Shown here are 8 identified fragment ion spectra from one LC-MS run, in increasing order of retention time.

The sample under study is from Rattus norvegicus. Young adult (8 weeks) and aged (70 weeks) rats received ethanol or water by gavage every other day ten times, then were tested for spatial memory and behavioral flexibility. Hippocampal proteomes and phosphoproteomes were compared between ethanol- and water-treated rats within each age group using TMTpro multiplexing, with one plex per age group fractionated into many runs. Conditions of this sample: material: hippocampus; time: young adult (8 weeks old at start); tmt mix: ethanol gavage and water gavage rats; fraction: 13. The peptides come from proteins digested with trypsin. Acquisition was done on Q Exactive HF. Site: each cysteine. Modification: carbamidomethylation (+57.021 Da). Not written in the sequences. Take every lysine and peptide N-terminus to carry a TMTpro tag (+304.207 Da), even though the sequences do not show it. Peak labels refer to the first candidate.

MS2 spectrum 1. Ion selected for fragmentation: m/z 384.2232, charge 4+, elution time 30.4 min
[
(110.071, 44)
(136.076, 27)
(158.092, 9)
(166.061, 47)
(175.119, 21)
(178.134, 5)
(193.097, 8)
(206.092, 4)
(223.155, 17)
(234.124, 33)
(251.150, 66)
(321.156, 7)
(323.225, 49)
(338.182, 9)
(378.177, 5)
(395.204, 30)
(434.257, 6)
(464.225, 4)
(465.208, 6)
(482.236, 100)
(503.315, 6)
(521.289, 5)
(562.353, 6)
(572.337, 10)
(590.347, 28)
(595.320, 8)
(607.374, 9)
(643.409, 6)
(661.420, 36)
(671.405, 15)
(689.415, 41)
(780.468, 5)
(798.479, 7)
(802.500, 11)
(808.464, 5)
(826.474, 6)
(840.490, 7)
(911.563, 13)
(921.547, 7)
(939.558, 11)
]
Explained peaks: 110.071 immonium H; 136.076 immonium Y; 158.092 y(1)-NH3; 175.119 y(1); 321.156 y(2)-NH3; 338.182 y(2); 378.177 y(3)-NH3; 395.204 y(3); 464.225 y(4)-H2O; 465.208 y(4)-NH3; 482.236 y(4); 595.320 y(5); 840.490 b(5); 911.563 a(6); 921.547 b(6)-H2O; 939.558 b(6)
ID: IHPTSVISGYR (high, 99%)
Cleavages seen: 6 of 10 | Order taken from the database: I1-S5

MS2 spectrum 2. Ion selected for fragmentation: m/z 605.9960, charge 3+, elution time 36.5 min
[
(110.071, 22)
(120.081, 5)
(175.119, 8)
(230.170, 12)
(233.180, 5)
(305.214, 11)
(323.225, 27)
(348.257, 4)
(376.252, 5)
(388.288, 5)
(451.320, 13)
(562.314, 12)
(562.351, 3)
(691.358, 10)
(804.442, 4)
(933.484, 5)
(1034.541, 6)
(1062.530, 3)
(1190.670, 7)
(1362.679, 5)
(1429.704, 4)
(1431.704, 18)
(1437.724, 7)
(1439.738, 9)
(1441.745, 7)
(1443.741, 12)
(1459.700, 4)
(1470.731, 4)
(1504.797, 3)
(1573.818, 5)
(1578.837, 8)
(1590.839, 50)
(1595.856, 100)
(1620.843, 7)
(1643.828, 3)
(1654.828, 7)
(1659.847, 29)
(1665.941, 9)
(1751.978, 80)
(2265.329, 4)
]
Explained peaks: 175.119 y(1); 305.214 tag ion; 348.257 a(1); 376.252 b(1); 562.314 b(3); 691.358 b(4); 804.442 b(5); 933.484 b(6); 1062.530 b(7); 1190.670 y(7)-CH4SO
ID: AADELEEM(+15.99)KR (fairly high, 90%)
Cleavages seen: 7 of 9 | Order taken from the database: A2-D3, M8-K9

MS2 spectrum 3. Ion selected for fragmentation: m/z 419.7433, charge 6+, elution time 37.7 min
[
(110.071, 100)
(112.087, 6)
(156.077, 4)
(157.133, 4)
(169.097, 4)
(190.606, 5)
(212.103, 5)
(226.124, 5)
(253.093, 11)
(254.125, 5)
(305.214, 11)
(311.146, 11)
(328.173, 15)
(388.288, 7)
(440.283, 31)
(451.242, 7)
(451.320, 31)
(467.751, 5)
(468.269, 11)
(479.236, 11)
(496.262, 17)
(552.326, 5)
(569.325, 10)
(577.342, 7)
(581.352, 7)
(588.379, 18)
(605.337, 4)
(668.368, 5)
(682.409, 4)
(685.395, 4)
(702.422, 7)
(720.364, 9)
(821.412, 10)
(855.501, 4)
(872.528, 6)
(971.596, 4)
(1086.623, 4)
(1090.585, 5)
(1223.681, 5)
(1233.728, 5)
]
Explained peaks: 110.071 immonium H; 112.087 immonium R-NH3; 169.097 PA internal; 253.093 HD internal; 305.214 tag ion; 451.320 y(1); 588.379 y(2); 685.395 y(3)-NH3; 702.422 y(3); 855.501 y(5)-NH3; 872.528 y(5); 971.596 y(6); 1086.623 y(7); 1223.681 y(8)
ID: GNRPAILTYHDVGLNHK (fairly high, 90%)
Cleavages seen: 7 of 16 | Order taken from the database: G1-Y9, G13-L14

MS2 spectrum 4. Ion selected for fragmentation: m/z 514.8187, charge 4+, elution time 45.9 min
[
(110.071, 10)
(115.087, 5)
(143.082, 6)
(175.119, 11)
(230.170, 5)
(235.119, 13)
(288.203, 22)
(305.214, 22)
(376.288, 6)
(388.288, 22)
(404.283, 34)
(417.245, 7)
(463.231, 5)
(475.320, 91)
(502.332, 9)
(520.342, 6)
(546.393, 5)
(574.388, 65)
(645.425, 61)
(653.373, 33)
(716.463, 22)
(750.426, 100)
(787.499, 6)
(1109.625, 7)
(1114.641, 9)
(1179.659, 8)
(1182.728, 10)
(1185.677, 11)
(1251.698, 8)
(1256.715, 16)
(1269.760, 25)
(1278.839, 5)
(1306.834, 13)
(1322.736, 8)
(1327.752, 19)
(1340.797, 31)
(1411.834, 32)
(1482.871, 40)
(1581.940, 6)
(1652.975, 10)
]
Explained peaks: 110.071 immonium H; 115.087 AA-CO internal; 143.082 AA internal; 175.119 y(1); 235.119 PH internal; 288.203 y(2); 305.214 tag ion; 376.288 a(1); 404.283 b(1); 417.245 y(3); 463.231 PHVE internal; 475.320 b(2); 502.332 SK-H2O internal; 520.342 SK internal; 546.393 a(3); 574.388 b(3); 645.425 b(4); 653.373 y(5); 716.463 b(5); 750.426 y(6); 787.499 b(6); 1182.728 y(7); 1269.760 y(8); 1278.839 a(8); 1306.834 b(8); 1340.797 y(9); 1411.834 y(10); 1482.871 y(11); 1581.940 y(12); 1652.975 y(13)
ID: VAVAAASKPHVEIR (high, 99%)
Cleavages seen: 12 of 13 | Order taken from the database: H10-V11

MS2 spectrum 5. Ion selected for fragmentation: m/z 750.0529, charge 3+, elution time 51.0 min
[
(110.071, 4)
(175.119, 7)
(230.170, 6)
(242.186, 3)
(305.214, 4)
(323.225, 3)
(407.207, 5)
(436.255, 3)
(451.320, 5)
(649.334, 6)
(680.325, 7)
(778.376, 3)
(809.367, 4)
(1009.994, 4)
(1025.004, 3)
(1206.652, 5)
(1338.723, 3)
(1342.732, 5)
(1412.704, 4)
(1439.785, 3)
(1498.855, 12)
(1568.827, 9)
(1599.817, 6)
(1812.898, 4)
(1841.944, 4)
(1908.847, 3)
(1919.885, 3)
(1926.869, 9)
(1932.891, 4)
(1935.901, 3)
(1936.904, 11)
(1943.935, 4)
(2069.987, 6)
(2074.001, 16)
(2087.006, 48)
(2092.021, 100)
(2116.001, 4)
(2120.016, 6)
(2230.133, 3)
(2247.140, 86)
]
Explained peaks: 175.119 y(1); 305.214 tag ion; 407.207 y(3); 436.255 b(1); 649.334 y(5); 680.325 b(3); 778.376 y(6); 809.367 b(4); 1439.785 y(9); 1568.827 y(10); 1599.817 b(8); 1812.898 y(12); 1841.944 b(10)
ID: MEDETQKELETMR (high, 99%)
Cleavages seen: 7 of 12 | Order taken from the database: E2-D3, T5-K7, L9-E10, T11-M12

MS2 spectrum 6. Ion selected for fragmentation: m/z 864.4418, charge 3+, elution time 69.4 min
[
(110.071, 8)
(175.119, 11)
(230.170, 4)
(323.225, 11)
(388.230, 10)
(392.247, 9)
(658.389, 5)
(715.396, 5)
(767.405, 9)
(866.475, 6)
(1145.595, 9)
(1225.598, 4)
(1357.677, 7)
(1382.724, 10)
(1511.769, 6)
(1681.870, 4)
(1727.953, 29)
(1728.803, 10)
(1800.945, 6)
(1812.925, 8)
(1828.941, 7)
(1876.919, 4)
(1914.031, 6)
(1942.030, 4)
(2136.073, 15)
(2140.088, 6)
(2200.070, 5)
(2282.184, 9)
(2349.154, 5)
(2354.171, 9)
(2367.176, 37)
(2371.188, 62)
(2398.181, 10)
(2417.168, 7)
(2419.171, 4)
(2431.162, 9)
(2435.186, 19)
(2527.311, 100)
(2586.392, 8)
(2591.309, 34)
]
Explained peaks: 175.119 y(1); 388.230 y(3); 392.247 b(1); 715.396 b(4); 1145.595 y(10)-CH4SO; 1357.677 y(12)-CH4SO; 1382.724 b(10); 1511.769 b(11); 1681.870 b(13); 1800.945 a(14); 1812.925 y(16)-CH4SO; 1828.941 b(14); 1876.919 y(16); 1914.031 a(15); 1942.030 b(15); 2136.073 y(19)-CH4SO; 2140.088 b(17)-CH4SO; 2200.070 y(19); 2591.309 prec
ID: SPPELGERPDEIGFIM(+15.99)DNVR (fairly high, 90%)
Cleavages seen: 9 of 19 | Order taken from the database: P2-E4, L5-D10, I12-G13, M16-D17, N18-V19

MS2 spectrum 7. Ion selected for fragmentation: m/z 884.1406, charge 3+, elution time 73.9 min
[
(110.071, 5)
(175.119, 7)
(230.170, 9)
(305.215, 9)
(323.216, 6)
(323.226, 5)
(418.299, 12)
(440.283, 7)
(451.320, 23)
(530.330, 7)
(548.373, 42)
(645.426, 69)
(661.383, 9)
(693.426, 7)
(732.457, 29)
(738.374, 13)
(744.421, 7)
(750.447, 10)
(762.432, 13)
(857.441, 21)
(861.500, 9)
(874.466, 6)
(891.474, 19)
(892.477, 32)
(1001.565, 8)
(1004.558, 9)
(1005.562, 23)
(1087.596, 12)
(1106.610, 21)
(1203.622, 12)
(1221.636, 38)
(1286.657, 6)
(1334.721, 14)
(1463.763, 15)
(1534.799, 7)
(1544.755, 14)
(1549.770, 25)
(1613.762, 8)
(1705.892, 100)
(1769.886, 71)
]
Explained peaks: 305.215 tag ion; 323.216 y(3)++; 418.299 b(1); 451.320 y(1); 548.373 y(2); 645.426 y(3); 661.383 b(3); 732.457 y(4); 744.421 b(4)-H2O; 762.432 b(4); 861.500 y(5); 891.474 b(5); 1004.558 b(6); 1087.596 b(7)-H2O
ID: LNETELTDLEAQQESPPK (high, 99%)
Cleavages seen: 10 of 17 | Order taken from the database: N2-E3, T7-Q13

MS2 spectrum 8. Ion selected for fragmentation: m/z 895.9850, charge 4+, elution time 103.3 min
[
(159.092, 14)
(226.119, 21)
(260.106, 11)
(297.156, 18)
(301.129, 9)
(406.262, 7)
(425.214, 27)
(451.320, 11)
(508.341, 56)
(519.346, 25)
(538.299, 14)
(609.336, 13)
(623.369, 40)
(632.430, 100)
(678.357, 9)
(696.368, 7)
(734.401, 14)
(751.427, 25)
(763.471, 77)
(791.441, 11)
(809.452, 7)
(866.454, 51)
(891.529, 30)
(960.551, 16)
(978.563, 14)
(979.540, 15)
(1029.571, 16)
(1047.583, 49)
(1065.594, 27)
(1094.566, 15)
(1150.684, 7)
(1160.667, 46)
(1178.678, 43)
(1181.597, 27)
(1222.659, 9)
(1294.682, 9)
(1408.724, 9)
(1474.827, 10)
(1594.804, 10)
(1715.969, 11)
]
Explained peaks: 159.092 immonium W; 226.119 PQ internal; 260.106 MQ internal; 297.156 PQA internal; 301.129 WN internal; 406.262 b(1); 425.214 y(5)-NH3++; 451.320 y(1); 508.341 y(2); 519.346 b(2); 538.299 PQAQL internal; 609.336 PQAQLA internal; 623.369 y(3); 632.430 b(3); 734.401 y(4)-NH3; 751.427 y(4); 763.471 b(4); 866.454 y(5); 891.529 b(5); 960.551 b(6)-H2O; 978.563 b(6); 979.540 y(6); 1047.583 b(7)-H2O; 1065.594 b(7); 1094.566 y(7); 1150.684 a(8); 1160.667 b(8)-H2O; 1178.678 b(8); 1181.597 y(8); 1294.682 y(9); 1408.724 y(10); 1474.827 b(11); 1594.804 y(11); 1715.969 b(13)
ID: TILMQSSLPQAQLASIWNLSDIDQDGK (high, 99%)
Cleavages seen: 21 of 26 | Order taken from the database: P9-A11, Q12-L13, A14-I16